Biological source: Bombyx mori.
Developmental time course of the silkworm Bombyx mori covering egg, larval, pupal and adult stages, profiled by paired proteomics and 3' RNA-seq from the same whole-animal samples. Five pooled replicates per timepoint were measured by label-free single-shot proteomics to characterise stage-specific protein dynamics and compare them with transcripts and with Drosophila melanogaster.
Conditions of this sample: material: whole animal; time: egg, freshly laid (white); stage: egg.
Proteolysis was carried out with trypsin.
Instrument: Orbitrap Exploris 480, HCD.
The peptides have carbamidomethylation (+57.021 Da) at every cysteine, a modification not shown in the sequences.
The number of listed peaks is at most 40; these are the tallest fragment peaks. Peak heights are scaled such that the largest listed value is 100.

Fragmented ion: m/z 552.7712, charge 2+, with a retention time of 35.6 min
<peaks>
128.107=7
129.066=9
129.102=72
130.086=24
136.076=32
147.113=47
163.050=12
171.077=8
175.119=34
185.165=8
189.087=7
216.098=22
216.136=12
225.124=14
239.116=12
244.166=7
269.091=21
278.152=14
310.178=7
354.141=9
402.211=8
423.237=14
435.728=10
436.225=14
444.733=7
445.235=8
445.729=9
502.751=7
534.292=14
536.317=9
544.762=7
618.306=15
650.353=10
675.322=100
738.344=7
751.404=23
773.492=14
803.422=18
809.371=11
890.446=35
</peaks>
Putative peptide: DTHTTISAMK 99%
PTMs: none | Precursor mass error: -0.2 ppm | Explained intensity: 37% | Backbone bonds with an ion: 6 of 9 | Source protein: Charged multivesicular body protein 5 (A0A8R1WN02) | Position in protein: 101-110 | Observed mass: 1103.528 Da | Order not shown by the fragments: D1-T2, T5-I6, S7-A8
What each peak is:
  129.10 y_1-H2O+
  130.09 y_1-NH3+
  147.11 y_1+
  189.09 a_2+
  278.15 y_2+
  354.14 b_3+
  435.73 y_8-H2O++
  436.23 y_4+
  444.73 y_8++
  445.24 y_8++ iso1
  650.35 y_6+
  738.34 b_7-H2O+
  751.40 y_7+
  809.37 b_8-H2O+